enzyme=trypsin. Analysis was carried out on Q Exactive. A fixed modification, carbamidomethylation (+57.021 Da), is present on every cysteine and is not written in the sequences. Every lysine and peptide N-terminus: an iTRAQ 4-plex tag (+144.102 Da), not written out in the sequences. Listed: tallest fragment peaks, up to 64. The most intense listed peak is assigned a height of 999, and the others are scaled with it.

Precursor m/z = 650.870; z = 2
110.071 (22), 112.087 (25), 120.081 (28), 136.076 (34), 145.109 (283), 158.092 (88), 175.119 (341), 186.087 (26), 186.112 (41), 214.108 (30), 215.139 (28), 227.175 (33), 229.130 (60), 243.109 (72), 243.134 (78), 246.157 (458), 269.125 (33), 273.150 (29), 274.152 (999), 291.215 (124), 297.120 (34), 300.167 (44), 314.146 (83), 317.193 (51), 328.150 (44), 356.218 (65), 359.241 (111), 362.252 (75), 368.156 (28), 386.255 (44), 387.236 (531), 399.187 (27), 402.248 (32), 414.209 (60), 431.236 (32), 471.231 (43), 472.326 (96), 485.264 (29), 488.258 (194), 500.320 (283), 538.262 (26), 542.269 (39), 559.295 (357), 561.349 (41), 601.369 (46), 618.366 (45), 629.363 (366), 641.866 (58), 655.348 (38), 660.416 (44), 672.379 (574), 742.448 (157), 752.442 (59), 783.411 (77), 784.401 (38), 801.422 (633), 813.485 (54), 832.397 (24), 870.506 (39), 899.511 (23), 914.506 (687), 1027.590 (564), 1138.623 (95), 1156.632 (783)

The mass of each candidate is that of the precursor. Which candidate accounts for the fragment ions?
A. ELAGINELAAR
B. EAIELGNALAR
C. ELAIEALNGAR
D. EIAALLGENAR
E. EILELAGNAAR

EILELAGNAAR, choice E. Matched b and y fragment ions: 7 for A, 5 for B, 6 for C, 6 for D and 17 for E.

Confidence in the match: 99%
Assignments: b(1) = 274.152; y(9) = 914.506; y(8) = 801.422; y(7) = 672.379; y(10) = 1027.590; b(2) = 387.236; y(2) = 246.157; b(4) = 629.363; y(6) = 559.295; y(1) = 175.119; b(3) = 500.320; cleaved tag = 145.109; y(5) = 488.258; b(5) = 742.448; a(2) = 359.241; a(3) = 472.326; y(1)-17 = 158.092; int(AGNA) = 314.146; int(LE) = 243.134; y(8)-18 = 783.411; int(AGN) = 243.109; int(ILE) = 356.218; y(4)-17 = 414.209; y(2)-17 = 229.130; parent-18^2 = 641.866; b(6) = 813.485; y(3) = 317.193; a(4) = 601.369; y(3)-17 = 300.167; y(5)-17 = 471.231; b(7) = 870.506; y(6)-17 = 542.269; y(7)-17 = 655.348; y(8)-17 = 784.401; int(IL) = 227.175; y(4) = 431.236; int(LE-28) = 215.139; int(NA) = 186.087; immonium R-17 = 112.087